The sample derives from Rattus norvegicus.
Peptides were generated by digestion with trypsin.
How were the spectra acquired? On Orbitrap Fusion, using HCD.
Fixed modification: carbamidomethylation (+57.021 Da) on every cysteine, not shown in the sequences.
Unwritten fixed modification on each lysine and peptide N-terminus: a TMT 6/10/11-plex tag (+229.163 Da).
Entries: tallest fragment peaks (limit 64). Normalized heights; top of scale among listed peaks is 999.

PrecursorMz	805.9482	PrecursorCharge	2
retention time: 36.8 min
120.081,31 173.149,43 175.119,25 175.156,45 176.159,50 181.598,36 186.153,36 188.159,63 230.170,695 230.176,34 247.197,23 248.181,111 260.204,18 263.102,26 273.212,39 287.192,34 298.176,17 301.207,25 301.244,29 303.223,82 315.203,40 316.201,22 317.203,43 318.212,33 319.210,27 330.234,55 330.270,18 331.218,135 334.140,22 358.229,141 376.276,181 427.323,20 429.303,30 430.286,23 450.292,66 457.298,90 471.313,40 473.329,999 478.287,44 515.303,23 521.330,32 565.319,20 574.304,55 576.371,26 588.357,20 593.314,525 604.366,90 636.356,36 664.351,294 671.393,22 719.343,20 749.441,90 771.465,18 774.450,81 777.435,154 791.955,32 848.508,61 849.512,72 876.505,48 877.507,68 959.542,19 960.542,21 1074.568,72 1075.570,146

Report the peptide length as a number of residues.
Length: 10 residues.

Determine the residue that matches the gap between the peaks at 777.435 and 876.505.
Measured gap 99.070 versus residue mass 99.068: a match to valine (V).

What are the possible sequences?
TFDAIVM[Oxidation]DPK
P(correct): 99%

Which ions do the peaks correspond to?
y2 at 473.33, cleaved tag at 230.17, b3 at 593.31, b4 at 664.35, y1 at 376.28, b5 at 777.44, b1 at 331.22, a5 at 749.44, a1 at 303.22, b8-CH4SO at 1074.57, a2 at 450.29, a6 at 848.51, b6 at 876.51, b2 at 478.29, a4 at 636.36, imm. F at 120.08, internal FD at 263.10, y4-CH4SO at 671.39, internal FDA at 334.14, b7-CH4SO iso1 at 960.54, a3 at 565.32, y3 at 588.36, b7-CH4SO at 959.54

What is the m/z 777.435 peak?
That's b5 at m/z 777.435, in other words the first 5 residues (TFDAI), charge 1+.

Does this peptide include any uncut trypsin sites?
Zero.